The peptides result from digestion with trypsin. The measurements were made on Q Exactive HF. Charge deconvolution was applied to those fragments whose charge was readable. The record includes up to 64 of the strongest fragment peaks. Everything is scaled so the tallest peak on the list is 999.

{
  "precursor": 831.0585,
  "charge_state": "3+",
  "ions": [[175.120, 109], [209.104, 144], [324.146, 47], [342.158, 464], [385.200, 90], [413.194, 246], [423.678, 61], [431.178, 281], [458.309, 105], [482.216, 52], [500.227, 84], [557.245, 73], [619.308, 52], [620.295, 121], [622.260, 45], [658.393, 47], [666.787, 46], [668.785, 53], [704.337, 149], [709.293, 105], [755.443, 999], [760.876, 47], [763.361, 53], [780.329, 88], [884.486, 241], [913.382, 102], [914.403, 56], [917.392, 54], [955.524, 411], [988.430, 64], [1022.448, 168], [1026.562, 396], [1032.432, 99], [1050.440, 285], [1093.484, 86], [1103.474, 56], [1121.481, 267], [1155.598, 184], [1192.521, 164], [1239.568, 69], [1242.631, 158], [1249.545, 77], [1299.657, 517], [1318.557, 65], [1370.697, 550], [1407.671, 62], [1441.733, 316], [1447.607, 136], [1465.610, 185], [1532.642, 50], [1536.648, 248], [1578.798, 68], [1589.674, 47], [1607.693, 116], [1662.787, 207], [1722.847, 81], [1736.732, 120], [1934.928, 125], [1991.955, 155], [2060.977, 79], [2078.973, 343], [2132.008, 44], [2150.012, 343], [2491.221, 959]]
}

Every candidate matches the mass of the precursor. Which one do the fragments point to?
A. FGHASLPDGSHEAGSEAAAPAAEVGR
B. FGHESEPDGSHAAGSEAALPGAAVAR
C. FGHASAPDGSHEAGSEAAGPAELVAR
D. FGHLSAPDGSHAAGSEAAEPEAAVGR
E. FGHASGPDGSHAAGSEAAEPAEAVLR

Answer E: FGHASGPDGSHAAGSEAAEPAEAVLR. Ion types: b and y; matched: 7 for A, 3 for B, 12 for C, 4 for D and 33 for E.

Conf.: 0.99
Annotation: 175.120 = y1 +R, 458.309 = y4 +AVL, 658.393 = y6 +AE, 755.443 = y7 +P, 884.486 = y8 +E, 955.524 = y9 +A, 1026.562 = y10 +A, 1155.598 = y11 +E, 1242.631 = y12 +S, 1299.657 = y13 +G, 1370.697 = y14 +A, 1441.733 = y15 +A, 1578.798 = y16 +H, 1722.847 = y18 +GS, 1934.928 = y20 +PD, 1991.955 = y21 +G, 2078.973 = y22 +S, 2150.012 = y23 +A, 342.158 = b3 +FGH, 413.194 = b4 +A, 500.227 = b5 +S, 557.245 = b6 +G, 913.382 = b10, 1050.440 = b11 +H, 1121.481 = b12 +A, 1192.521 = b13 +A, 1249.545 = b14 +G, 668.785 = b15++ +S, 1465.610 = b16 +E, 1536.648 = b17 +A, 1607.693 = b18 +A, 1736.732 = b19 +E, 917.392 = b20++ +P, 2060.977 = y22-H2O, 2132.008 = y23-H2O, 324.146 = b3-H2O, 482.216 = b5-H2O, 1032.432 = b11-H2O, 1103.474 = b12-H2O, 1318.557 = b15-H2O, 1447.607 = b16-H2O, 1589.674 = b18-H2O, 1093.484 = b24-H2O++, 385.200 = a4, 1022.448 = a11, 209.104 = int(HA)